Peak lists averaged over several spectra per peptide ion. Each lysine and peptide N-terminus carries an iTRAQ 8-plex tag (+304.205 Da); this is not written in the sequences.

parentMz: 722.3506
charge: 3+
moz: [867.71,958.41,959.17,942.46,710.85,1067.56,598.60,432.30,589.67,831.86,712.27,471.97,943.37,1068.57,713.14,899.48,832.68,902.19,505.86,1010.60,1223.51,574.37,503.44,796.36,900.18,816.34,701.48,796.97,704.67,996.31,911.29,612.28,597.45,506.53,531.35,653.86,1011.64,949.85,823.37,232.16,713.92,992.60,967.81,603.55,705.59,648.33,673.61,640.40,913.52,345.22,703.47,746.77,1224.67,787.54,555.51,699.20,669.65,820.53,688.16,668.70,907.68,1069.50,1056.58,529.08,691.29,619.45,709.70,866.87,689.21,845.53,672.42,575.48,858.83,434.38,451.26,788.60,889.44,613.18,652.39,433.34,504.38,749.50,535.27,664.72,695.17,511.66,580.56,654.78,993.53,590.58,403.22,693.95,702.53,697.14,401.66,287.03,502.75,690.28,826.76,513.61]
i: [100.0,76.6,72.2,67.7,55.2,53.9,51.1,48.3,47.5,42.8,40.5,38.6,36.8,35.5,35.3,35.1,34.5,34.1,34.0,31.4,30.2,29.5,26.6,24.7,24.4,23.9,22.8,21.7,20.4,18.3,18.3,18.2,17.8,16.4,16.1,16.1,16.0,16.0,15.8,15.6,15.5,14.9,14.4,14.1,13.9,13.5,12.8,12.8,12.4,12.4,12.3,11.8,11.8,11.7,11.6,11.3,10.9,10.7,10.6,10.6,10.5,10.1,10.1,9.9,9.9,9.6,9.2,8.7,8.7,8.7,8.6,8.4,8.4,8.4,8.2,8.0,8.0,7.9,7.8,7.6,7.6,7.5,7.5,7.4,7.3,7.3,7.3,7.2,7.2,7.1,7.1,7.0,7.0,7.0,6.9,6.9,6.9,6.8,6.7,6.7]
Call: GNDGTASDSNPGDVAASIGR - confident
Mods: only the fixed ones | Chemical formula: C79[13C]7H141N28[15N]O36 | Calculated monoisotopic mass: 2164.0299 Da | Order not shown by the fragments: G1-G4, S7-S9, P11-D13
Peaks accounted for: {"y2": 232.16, "y3": 345.22, "y4": 432.30, "y4 13C": 433.34, "y10^2": 471.97, "y5": 503.44, "y5 13C": 504.38, "y11^2": 529.08, "y6": 574.37, "y6 13C": 575.48, "b10^2": 612.28, "b4": 648.33, "y14^2 or y7": 673.61, "b13^2": 746.77, "b5": 749.50, "b14^2": 796.36, "b6": 820.53, "b15^2": 831.86, "y9 or y18^2": 845.53, "b16^2": 867.71, "b7-H2O": 889.44, "b17-H2O^2 or y19^2": 902.19, "b17^2": 911.29, "y10": 942.46, "y10 13C": 943.37, "b18-H2O^2": 958.41, "b18^2": 967.81, "b19^2": 996.31, "y11": 1056.58, "b10": 1223.51, "b10 13C": 1224.67}

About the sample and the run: Sample organism: Arabidopsis thaliana. Note that fragmentation was by CID. Fragment m/z values are accurate only to about 0.5.